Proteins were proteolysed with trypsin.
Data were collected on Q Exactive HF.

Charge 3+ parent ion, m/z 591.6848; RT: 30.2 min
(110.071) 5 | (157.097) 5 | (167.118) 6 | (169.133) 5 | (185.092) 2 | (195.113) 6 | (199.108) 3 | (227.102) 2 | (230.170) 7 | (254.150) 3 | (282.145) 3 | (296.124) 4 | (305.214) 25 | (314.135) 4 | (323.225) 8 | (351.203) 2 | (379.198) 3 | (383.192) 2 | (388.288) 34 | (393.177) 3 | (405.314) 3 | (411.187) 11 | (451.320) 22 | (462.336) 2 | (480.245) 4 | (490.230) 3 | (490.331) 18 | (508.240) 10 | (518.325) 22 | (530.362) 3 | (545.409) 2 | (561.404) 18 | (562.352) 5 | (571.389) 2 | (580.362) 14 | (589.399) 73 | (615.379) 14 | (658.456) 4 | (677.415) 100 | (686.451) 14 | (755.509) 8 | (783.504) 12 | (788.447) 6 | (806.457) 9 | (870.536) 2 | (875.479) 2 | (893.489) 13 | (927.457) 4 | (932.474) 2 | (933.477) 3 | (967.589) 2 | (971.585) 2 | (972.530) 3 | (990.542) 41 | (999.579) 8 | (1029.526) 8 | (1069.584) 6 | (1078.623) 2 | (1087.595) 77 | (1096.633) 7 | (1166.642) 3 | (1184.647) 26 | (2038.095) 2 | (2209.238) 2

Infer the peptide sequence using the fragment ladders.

The precursor m/z of 591.6848 at charge 3+ translates to a neutral mass of 1772.033 Da.

y ions: C-terminus first, starting mass water plus a proton (19.018):
y1 451.320: +432.302 = K(+304.21)
y2 580.362: +129.042 = E
y3 677.415: +97.053 = P
y4 806.457: +129.042 = E
y5 893.489: +87.032 = S
y6 990.542: +97.053 = P
y7 1087.595: +97.053 = P
y8 1184.647: +97.052 = P
Taking the last y ion from MH+ leaves 588.39 = a gap that could be K(+304.21) + R

b series, read from the N-terminus, beginning at a proton (1.007):
b? 157.097: +156.090 = a gap that could be R, or G + V
b? 589.399: +432.302 = K(+304.21)
b? 686.451: +97.052 = P
b? 783.504: +97.053 = P
b? 967.589: +184.085 = a gap that could be P + S
b? 1096.633: +129.044 = E
The last b ion falls 658.40 short of MH+ minus water, which corresponds to unidentified residues

What the steps support is [gap 156.090]K(+304.21)PPPSEPEK(+304.21); they leave the rest open.

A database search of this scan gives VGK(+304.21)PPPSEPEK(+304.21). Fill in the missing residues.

156.090: VG, 156.090 by calculation
Calculated mass 1772.033 Da; observed 1772.033 Da.

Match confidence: very high
Identified fragments:
* 157.10 = b2
* 167.12 = int PP-28
* 185.09 = int PS
* 195.11 = int PP
* 199.11 = int EP-28
* 227.10 = int EP
* 282.15 = int PPS
* 296.12 = int PSE-18
* 305.21 = cleaved tag
* 314.14 = int PSE
* 379.20 = int PPPS
* 411.19 = int PPSE
* 451.32 = y1
* 462.34 = int GK(+304.21)-28
* 490.33 = int GK(+304.21)
* 508.24 = int PPPSE
* 530.36 = int K(+304.21)P
* 561.40 = a3
* 562.35 = y2-18
* 571.39 = b3-18
* 580.36 = y2
* 589.40 = b3
* 658.46 = a4
* 677.42 = y3
* 686.45 = b4
* 755.51 = a5
* 783.50 = b5
* 788.45 = y4-18
* 806.46 = y4
* 875.48 = y5-18
* 893.49 = y5
* 967.59 = b7
* 972.53 = y6-18
* 990.54 = y6
* 1069.58 = y7-18
* 1078.62 = b8-18
* 1087.60 = y7
* 1096.63 = b8
* 1166.64 = y8-18
* 1184.65 = y8